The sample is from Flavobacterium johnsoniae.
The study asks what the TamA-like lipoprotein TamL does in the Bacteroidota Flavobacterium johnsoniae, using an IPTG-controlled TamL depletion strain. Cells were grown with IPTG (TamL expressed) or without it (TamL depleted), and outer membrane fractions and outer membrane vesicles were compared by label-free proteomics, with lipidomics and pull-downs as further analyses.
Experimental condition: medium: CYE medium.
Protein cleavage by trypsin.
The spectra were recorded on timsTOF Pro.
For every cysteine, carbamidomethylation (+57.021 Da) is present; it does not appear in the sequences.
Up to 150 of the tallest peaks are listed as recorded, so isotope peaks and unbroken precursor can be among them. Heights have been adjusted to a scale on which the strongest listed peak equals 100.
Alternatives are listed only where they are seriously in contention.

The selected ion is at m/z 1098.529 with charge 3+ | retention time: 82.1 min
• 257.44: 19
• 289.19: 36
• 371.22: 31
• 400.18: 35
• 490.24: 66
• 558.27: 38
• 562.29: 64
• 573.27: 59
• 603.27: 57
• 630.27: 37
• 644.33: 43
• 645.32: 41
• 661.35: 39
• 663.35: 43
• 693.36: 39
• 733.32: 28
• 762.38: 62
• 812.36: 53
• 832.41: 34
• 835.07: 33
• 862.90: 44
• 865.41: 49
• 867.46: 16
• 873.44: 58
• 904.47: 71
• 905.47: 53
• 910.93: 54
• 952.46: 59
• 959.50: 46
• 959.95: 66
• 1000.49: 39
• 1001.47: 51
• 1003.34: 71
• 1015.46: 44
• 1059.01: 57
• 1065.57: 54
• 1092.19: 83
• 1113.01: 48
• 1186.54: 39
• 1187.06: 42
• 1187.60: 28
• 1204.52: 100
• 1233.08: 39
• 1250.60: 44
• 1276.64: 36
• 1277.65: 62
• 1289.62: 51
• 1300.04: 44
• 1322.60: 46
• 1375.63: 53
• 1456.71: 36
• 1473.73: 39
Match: ADAAATETVDSTAVAVDSAATVVDSAAATVDSAAAK (confidence 90%)
PTMs: none | Calculated mass: 3292.5794 Da | Protein: Lipoprotein (BKM63_09630, A0A1J7BT76) | Protein's organism: Flavobacterium johnsoniae | Residues whose order the peaks leave open: A1-A5, T6-E7, T8-A13, V14-V16, D17-V22, V23-A26, A27-T29, D31-A33, A34-K36
Ions assigned: y3 at 289.19 | b5 at 400.18 | y6 at 562.29 | b7 at 630.27 | y7-NH3 at 644.33 | y7 at 661.35 | b9-H2O at 812.36 | y10 at 904.47 | y10 13C at 905.47 | b13-H2O at 1186.54 | b13 at 1204.52 | y14 at 1276.64 | b16 at 1473.73